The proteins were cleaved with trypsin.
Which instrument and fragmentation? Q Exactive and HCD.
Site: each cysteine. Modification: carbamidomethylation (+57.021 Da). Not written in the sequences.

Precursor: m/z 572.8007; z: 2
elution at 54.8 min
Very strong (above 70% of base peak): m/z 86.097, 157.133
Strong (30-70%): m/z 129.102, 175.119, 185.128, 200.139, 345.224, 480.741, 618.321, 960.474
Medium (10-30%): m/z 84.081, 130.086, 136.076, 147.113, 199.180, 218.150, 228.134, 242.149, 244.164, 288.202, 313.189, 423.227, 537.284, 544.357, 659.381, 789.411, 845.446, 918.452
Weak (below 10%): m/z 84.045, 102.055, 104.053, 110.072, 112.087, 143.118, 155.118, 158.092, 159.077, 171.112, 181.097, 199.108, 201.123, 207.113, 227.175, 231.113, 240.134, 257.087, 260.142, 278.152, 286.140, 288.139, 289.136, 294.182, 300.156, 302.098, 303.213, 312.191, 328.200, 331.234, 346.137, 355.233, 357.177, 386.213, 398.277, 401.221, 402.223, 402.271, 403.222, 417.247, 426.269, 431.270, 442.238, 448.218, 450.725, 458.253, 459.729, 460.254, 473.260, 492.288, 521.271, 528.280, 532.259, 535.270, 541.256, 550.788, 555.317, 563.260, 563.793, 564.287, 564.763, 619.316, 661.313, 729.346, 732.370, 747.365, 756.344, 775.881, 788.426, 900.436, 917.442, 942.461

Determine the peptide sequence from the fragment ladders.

For the precursor at m/z 572.8007 in charge state 2+, the neutral mass is 1143.587 Da.

y series, read from the C-terminus, beginning at water plus a proton (19.018):
y1 175.119: +156.101 = R
y2 303.213: +128.094 = K
y3 431.270: +128.057 = Q
y4 544.357: +113.087 = L/I
y5 659.381: +115.024 = D
y6 788.426: +129.045 = E
y7 845.446: +57.020 = G
y8 960.474: +115.028 = D
Intact peptide (MH+) less the final y ion: 184.12 = a gap, perhaps A + L/I

b fragments, read from the N-terminus, starting with one proton (1.007):
b2 185.128: +184.121 = a gap, perhaps A + L/I
b3 300.156: +115.028 = D
b4 357.177: +57.021 = G

Putting the steps together: <184.121>DGEDLQKR. This is not a full sequence. Mass does not tell L from I, so L stands for either.

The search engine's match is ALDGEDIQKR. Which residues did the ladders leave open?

AL weighs 184.121, for the gap of 184.121.
Whole peptide: calculated 1143.588 Da, measured 1143.587.

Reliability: firm, 99%
Interpreted peaks:
| m/z | ion |
|---|---|
| 175.119 | y1 |
| 303.213 | y2 |
| 431.270 | y3 |
| 544.357 | y4 |
| 659.381 | y5 |
| 788.426 | y6 |
| 845.446 | y7 |
| 423.227 | y7(2+) |
| 960.474 | y8 |
| 480.741 | y8(2+) |
| 537.284 | y9(2+) |
| 185.128 | b2 |
| 300.156 | b3 |
| 357.177 | b4 |
| 158.092 | y1-NH3 |
| 942.461 | y8-H2O |
| 528.280 | y9-H2O(2+) |
| 157.133 | a2 |
| 563.793 | p-H2O(2+) |
| 564.287 | p-NH3(2+) |
| 286.140 | int LDG |
| 302.098 | int DGE |
| 84.045 | imm E-H2O |
| 84.081 | imm K-NH3 |
| 86.097 | imm L/I |
| 102.055 | imm E |
| 112.087 | imm R-NH3 |